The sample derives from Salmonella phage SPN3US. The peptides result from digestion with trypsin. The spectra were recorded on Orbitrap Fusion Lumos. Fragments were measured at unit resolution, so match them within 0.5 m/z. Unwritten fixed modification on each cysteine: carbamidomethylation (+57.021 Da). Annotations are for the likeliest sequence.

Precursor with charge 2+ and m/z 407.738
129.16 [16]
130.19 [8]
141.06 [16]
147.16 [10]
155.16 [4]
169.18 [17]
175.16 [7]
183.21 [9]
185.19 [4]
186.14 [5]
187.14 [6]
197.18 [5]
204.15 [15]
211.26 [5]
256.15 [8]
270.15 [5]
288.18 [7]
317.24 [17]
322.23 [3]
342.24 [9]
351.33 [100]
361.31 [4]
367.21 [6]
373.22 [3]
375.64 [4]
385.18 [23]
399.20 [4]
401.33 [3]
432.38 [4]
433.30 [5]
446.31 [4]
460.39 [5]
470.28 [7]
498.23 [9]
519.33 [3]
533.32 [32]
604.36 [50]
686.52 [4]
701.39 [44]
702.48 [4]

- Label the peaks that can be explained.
  147.16 is y1, 204.15 is y2, 317.24 is y3, 446.31 is y4, 533.32 is y5, 604.36 is y6, 701.39 is y7, 351.33 is y7^2+, 211.26 is b2, 498.23 is b5, 129.16 is y1-H2O, 186.14 is y2-H2O, 187.14 is y2-NH3, 342.24 is y7-H2O^2+, 183.21 is a2, 470.28 is a5, 702.48 is y7 isotope

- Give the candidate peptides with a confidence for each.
  * IPASEIGK (very strong, 99%)

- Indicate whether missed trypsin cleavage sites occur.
  Missed cleavages: none.